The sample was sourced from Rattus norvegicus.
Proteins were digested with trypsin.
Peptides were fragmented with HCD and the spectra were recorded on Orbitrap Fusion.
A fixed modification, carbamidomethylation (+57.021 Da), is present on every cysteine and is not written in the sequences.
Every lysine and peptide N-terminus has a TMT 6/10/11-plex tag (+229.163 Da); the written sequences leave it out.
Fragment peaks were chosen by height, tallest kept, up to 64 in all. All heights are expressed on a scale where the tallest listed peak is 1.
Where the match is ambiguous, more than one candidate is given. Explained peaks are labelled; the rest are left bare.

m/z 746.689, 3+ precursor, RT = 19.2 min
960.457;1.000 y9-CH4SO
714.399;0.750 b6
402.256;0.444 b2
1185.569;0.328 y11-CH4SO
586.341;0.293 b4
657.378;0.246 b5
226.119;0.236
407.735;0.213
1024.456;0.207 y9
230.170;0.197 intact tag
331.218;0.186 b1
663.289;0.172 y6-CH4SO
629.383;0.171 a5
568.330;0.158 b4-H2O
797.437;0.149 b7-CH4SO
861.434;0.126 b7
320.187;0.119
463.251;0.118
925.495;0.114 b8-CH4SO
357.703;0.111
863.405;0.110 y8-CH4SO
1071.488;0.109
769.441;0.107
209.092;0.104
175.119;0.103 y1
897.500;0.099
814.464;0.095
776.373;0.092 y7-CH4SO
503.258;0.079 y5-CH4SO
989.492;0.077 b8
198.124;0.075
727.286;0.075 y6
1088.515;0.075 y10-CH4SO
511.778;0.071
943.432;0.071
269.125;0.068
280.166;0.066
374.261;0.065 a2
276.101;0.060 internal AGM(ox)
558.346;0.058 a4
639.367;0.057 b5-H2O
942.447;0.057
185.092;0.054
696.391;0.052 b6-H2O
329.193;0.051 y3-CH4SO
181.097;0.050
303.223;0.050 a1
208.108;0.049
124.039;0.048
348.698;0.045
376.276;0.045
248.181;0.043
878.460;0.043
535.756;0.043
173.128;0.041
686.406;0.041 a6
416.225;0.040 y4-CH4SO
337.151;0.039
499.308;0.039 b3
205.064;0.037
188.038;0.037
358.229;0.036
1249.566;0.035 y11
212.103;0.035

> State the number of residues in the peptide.
Residue count: 19.

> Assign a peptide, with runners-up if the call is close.
TAPSAGM(ox)QPQPSLCSSAM(ox)R
Confidence: high
Competing matches: nothing close